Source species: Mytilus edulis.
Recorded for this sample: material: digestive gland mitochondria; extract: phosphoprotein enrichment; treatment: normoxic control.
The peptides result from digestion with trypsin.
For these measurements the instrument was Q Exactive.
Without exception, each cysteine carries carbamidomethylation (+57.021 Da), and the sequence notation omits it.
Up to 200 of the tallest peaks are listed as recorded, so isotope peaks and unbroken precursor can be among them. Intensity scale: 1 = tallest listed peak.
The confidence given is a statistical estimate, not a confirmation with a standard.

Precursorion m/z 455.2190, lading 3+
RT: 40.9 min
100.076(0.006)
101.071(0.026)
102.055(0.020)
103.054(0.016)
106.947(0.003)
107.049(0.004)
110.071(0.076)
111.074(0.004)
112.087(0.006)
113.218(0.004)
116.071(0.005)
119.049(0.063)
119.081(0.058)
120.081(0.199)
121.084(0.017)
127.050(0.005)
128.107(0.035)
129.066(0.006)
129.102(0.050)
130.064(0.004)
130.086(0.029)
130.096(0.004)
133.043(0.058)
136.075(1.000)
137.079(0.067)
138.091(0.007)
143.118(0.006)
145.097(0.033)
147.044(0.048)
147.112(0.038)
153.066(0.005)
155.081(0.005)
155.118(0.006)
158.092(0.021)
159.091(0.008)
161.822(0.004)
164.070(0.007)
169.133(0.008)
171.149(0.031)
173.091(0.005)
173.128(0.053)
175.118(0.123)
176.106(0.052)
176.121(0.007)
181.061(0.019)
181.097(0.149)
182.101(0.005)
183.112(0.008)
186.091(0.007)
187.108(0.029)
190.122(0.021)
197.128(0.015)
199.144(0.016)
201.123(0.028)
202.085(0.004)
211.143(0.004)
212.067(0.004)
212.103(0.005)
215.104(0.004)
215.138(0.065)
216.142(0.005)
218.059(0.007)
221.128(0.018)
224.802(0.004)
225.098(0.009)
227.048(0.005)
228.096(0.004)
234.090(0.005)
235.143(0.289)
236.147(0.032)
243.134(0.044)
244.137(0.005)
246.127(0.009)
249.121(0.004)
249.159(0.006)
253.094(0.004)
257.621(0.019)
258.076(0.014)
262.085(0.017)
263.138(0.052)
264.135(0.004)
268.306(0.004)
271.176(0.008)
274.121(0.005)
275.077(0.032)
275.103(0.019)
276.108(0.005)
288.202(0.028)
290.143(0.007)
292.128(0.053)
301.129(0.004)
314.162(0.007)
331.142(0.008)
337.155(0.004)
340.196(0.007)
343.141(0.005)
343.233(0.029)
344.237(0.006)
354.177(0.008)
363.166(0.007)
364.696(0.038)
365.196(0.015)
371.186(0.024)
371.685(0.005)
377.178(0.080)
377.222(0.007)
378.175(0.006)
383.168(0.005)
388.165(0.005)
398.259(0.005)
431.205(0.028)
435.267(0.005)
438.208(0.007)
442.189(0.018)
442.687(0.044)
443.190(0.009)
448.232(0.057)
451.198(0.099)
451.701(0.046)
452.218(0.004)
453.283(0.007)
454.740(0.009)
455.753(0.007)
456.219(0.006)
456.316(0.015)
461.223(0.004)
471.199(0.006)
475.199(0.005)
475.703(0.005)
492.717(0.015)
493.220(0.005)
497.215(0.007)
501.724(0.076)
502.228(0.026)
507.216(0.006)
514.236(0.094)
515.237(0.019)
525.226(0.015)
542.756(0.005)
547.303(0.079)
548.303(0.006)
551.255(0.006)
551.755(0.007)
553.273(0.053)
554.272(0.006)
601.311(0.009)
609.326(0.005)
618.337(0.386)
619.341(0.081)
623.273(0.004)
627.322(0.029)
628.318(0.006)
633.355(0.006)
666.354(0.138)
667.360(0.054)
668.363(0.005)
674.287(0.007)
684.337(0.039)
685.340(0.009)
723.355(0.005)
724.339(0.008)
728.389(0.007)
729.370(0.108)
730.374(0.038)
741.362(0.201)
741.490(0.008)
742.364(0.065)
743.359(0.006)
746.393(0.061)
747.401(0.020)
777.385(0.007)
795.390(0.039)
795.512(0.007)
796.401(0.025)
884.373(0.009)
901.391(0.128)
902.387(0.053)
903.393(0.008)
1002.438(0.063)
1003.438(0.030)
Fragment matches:
| m/z | ion |
|---|---|
| 175.118 | y1 |
| 290.143 | y2 |
| 377.178 | y3 |
| 514.236 | y4 |
| 257.621 | y4++ |
| 627.322 | y5 |
| 314.162 | y5++ |
| 684.337 | y6 |
| 741.362 | y7 |
| 371.186 | y7++ |
| 901.391 | y8 |
| 451.198 | y8++ |
| 1002.438 | y9 |
| 501.724 | y9++ |
| 551.255 | y10++ |
| 263.138 | b2 |
| 158.092 | y1-NH3 |
| 723.355 | y7-H2O |
| 724.339 | y7-NH3 |
| 884.373 | y8-NH3 |
| 442.687 | y8-NH3++ |
| 492.717 | y9-H2O++ |
| 235.143 | a2 |
| 171.149 | VV-CO internal |
| 173.128 | VT-CO internal |
| 183.112 | VT-H2O internal |
| 199.144 | VV internal |
| 201.123 | VT internal |
| 218.059 | CG internal |
| 225.098 | HS internal |
| 234.090 | TC-CO internal |
| 262.085 | TC internal |
| 388.165 | CGGL internal |
| 110.071 | H immonium |
| 112.087 | R-NH3 immonium |
| 133.043 | C(cam) immonium |
| 136.075 | Y immonium |
| 111.074 | H immonium isotope |
| 137.079 | Y immonium isotope |
| 176.121 | y1 isotope |
| 236.147 | a2 isotope |
| 371.685 | y7++ isotope |
| 443.190 | y8-NH3++ isotope |
| 451.701 | y8++ isotope |
| 493.220 | y9-H2O++ isotope |
| 502.228 | y9++ isotope |
| 515.237 | y4 isotope |
| 551.755 | y10++ isotope |
| 685.340 | y6 isotope |
| 742.364 | y7 isotope |
| 902.387 | y8 isotope |
| 903.393 | y8 2nd isotope |
| 1003.438 | y9 isotope |
Potential peptides:
1. YVVTCGGLHSDR 0.99
Theoretical neutral mass: 1362.6350 Da
Mass error: +0.1 ppm
Backbone bonds with an ion: 10 of 11
Organism: Mytilus edulis
Precursor neutral mass: 1362.635 Da
Residues the ladder does not order: Y1-V2